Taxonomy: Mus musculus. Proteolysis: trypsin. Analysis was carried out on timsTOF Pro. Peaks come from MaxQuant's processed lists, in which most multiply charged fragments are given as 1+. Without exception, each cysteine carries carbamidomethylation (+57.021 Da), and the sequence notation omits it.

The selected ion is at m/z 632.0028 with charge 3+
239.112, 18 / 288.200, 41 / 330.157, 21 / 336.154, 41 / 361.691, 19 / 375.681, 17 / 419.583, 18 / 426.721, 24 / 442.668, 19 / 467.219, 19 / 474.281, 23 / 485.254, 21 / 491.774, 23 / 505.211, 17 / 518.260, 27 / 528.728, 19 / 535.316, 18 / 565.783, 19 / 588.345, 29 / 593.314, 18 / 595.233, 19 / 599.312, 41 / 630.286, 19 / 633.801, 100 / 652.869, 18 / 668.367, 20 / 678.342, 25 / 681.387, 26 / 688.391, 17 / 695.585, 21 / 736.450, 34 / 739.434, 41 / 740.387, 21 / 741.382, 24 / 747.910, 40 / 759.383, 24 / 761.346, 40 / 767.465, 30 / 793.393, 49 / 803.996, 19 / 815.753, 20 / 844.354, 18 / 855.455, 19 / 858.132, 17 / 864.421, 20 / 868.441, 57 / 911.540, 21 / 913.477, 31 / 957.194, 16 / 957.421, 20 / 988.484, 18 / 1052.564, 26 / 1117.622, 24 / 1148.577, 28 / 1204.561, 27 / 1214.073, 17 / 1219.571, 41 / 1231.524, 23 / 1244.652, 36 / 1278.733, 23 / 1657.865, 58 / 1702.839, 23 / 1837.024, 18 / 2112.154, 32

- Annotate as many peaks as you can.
  1657.87 is y(13), 868.44 is y(6), 288.20 is y(2), 747.91 is y(12) 2+, 913.48 is b(8), 1052.56 is y(8), 474.28 is y(3), 1278.73 is y(10), 1702.84 is b(14)-NH3, 740.39 is y(5), 361.69 is y(5)-H2O 2+

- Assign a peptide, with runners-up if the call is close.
  VHYSELLALQEHWLR - confident, 99%

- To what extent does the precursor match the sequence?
  That is an error of -1.7 ppm, since the calculated m/z is 632.0038.